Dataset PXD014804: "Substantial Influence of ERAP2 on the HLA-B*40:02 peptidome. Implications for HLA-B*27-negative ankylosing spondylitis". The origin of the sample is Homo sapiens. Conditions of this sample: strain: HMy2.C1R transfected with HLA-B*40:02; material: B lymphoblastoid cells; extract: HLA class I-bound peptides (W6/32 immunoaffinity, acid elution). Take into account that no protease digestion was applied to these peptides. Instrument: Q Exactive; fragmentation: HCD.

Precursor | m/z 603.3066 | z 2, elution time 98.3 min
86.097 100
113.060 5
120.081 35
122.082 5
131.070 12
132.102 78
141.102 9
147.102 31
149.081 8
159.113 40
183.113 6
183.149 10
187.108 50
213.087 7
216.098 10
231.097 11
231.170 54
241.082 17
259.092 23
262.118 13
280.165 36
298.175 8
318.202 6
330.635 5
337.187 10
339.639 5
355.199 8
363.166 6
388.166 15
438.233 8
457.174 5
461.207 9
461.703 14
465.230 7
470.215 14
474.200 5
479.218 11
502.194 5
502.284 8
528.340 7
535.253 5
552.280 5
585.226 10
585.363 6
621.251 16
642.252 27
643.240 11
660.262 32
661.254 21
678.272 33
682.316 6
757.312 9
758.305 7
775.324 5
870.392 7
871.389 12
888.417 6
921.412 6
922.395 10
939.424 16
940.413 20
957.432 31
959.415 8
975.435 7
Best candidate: EEFNTGPLSVL (confidence 99%)
Monoisotopic mass: 1204.5976 Da; Precursor mass error: +0.9 ppm; Bonds covered: 7 of 10; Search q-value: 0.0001
Peak assignments:
- immonium L/I, 86.097
- immonium F, 120.081
- y1, 132.102
- SV-CO internal, 159.113
- SV internal, 187.108
- NT internal, 216.098
- a2, 231.097
- y2, 231.170
- b2-H2O, 241.082
- b2, 259.092
- FN internal, 262.118
- PLS-H2O internal, 280.165
- PLS internal, 298.175
- y3, 318.202
- GPLS internal, 355.199
- FNT internal, 363.166
- b4-H2O, 502.194
- y5, 528.340
- y6, 585.363
- b5, 621.251
- b6-H2O, 660.262
- b6, 678.272
- b7-H2O, 757.312
- b7-NH3, 758.305
- b7, 775.324
- b8-H2O, 870.392
- b8-NH3, 871.389
- b8, 888.417
- b9-H2O, 957.432
- b9, 975.435